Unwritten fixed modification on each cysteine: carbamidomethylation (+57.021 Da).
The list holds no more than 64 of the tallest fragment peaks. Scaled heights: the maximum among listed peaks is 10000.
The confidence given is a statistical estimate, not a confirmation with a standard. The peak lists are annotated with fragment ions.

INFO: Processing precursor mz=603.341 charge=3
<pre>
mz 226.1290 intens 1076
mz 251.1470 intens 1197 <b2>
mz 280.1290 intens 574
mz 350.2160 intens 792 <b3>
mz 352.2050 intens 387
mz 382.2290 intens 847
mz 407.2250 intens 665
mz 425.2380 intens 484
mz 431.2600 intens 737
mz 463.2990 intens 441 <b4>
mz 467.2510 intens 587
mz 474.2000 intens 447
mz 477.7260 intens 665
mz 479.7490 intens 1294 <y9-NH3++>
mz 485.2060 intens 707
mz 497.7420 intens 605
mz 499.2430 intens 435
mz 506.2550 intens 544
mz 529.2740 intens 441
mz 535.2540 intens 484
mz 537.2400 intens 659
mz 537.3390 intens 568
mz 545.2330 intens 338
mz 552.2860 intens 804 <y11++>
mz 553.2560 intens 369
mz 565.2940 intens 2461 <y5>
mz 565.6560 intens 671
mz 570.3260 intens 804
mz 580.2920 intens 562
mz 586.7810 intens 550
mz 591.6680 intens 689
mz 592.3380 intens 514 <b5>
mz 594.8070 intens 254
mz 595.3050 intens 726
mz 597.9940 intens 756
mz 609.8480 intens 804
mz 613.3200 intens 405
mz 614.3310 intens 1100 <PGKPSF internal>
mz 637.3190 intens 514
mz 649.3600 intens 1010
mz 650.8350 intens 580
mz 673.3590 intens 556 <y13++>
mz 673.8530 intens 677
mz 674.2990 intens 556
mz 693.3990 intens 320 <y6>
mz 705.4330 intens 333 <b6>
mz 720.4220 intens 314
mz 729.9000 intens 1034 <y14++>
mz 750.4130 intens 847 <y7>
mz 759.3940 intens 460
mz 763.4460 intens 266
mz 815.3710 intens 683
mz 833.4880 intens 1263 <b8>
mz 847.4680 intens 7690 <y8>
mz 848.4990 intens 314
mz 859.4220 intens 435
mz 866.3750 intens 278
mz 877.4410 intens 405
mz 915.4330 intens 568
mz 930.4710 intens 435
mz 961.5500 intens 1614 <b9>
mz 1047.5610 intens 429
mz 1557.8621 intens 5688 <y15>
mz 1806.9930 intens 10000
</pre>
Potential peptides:
* LHVIELGAQPGKPSFSK	almost certain, 99%
PTMs: none; Elemental formula: C83H134N22O23; Theoretical neutral mass: 1806.9992 Da; Measured neutral mass: 1807.001 Da; Order not shown by the fragments: L1-H2, G7-A8, P13-K17

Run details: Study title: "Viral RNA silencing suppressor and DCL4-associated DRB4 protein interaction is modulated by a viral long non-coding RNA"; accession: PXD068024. Sample source (organism): Nicotiana benthamiana. Recorded for this sample: material: leaf; treatment: TurboID-EYFP-p14 (bait); extract: streptavidin enrichment of biotinylated proteins; dose: 200 µM biotin; time: 40 h post-infiltration plus 6 h biotin; method: timsTOF Pro 2, DDA. Peptides were produced with trypsin as the protease.